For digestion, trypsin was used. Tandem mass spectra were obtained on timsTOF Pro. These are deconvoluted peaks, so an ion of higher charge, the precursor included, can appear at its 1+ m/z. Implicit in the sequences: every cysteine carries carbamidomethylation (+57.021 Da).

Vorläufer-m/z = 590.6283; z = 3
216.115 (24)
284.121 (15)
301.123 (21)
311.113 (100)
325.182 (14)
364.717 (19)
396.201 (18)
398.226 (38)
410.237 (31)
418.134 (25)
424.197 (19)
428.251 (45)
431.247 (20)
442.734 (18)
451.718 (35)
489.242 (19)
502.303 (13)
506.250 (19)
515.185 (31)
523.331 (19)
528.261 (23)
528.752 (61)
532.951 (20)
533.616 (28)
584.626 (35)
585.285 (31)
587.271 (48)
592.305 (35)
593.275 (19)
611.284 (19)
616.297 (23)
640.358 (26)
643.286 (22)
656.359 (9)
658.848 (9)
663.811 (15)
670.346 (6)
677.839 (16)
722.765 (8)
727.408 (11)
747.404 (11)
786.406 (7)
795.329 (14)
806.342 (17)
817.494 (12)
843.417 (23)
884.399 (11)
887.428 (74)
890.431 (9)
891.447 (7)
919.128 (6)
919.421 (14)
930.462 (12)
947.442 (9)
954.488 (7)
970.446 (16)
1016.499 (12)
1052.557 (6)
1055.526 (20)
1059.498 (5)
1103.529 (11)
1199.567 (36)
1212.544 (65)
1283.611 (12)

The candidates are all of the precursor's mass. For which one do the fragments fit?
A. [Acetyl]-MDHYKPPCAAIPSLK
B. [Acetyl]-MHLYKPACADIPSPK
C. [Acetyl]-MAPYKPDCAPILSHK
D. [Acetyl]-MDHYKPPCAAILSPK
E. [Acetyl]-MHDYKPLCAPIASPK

B. Matched fragment ions of the b and y series: 1 for A, 10 for B, 0 for C, 1 for D and 1 for E.

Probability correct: 99%
Peaks accounted for:
- 311.113: b2
- 396.201: a3
- 410.237: y4-18
- 424.197: b3
- 428.251: y4
- 502.303: int(LYKP)
- 523.331: y5-18
- 528.261: y10(2+)
- 584.626: precursor-18(3+)
- 587.271: b4
- 592.305: y11(2+)
- 656.359: y6
- 727.408: y7
- 887.428: y8
- 1055.526: y10